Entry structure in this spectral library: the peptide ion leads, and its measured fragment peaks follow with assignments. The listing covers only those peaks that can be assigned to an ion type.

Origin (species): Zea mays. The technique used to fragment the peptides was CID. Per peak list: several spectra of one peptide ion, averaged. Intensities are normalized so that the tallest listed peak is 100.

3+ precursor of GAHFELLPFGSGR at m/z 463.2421
232.1392 Th / 7 "y2+";
266.1188 Th / 8 "b3+";
376.1847 Th / 37 "y4+";
385.1896 Th / 4 "a4+";
413.1839 Th / 10 "b4+";
414.1768 Th / 9 "internal HFE";
506.2236 Th / 8 "y5-NH3+";
514.2318 Th / 5 "a5+";
523.2541 Th / 74 "y5+";
542.2269 Th / 51 "b5+";
620.3053 Th / 100 "y6+";
627.3152 Th / 25 "a6+";
655.3082 Th / 56 "b6+";
750.3834 Th / 5 "b7-H2O+";
768.3950 Th / 27 "b7+"
How sure: secure, 99%

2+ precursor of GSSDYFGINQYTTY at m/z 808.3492
283.1233 Th / 83 "y2+";
347.1152 Th / 28 "b4+";
384.1717 Th / 29 "y3+";
482.1777 Th / 49 "a5+";
507.2145 Th / 35 "internal NQYT";
510.1756 Th / 71 "b5+";
547.2283 Th / 59 "y4+";
629.2475 Th / 38 "a6+";
639.2301 Th / 35 "b6-H2O+";
657.2420 Th / 100 "b6+";
675.2866 Th / 25 "y5+";
696.2495 Th / 19 "b7-H2O+";
714.2618 Th / 35 "b7+";
789.3307 Th / 68 "y6+";
799.3596 Th / 50 "a8+";
827.3441 Th / 76 "b8+";
941.3884 Th / 24 "b9+";
941.4132 Th / 36 "y8-H2O+";
942.4238 Th / 37 "y8-H2O+ M+1";
959.4417 Th / 26 "y8+";
1069.4453 Th / 39 "b10+";
1106.5109 Th / 36 "y9+";
1232.5164 Th / 19 "b11+"
How sure: secure, 99%

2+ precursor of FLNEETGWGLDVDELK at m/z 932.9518
261.1554 Th / 8 "b2+";
373.1294 Th / 10 "internal NEE";
375.1956 Th / 20 "b3+";
389.2324 Th / 8 "y3+";
603.3256 Th / 18 "y5+";
605.2841 Th / 11 "a5+";
616.2527 Th / 10 "b5-NH3+";
633.2781 Th / 44 "b5+";
716.3157 Th / 13 "b6-H2O+";
717.2997 Th / 18 "b6-NH3+";
718.3511 Th / 41 "y6+";
734.3245 Th / 29 "b6+";
773.3352 Th / 7 "b7-H2O+";
774.3245 Th / 11 "b7-NH3+";
791.3453 Th / 18 "b7+";
793.8593 Th / 8 "y14-H2O++";
802.8640 Th / 24 "y14++";
831.4362 Th / 17 "y7+";
859.4029 Th / 9 "y15++";
888.4548 Th / 100 "y8+";
923.9341 Th / 24 "parent-H2O++";
924.4319 Th / 41 "parent-NH3++";
949.4284 Th / 12 "a8+";
959.4137 Th / 8 "b8-H2O+";
960.4022 Th / 13 "b8-NH3+";
977.4236 Th / 28 "b8+";
1034.4417 Th / 7 "b9+";
1074.5312 Th / 26 "y9+";
1131.5546 Th / 46 "y10+";
1147.5256 Th / 6 "b10+";
1232.6008 Th / 37 "y11+";
1490.6886 Th / 5 "y13+"
How sure: secure, 99%

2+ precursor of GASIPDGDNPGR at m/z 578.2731
311.1634 Th / 6 "b4-H2O+";
405.1815 Th / 5 "y8-H2O++";
414.1796 Th / 9 "y8++";
443.2314 Th / 9 "y4+";
558.2621 Th / 3 "y5+";
615.2753 Th / 18 "y6+";
730.3006 Th / 20 "y7+";
809.3311 Th / 5 "b9-H2O+";
827.3510 Th / 100 "b9+";
1027.4646 Th / 1 "y10+"
How sure: secure, 99%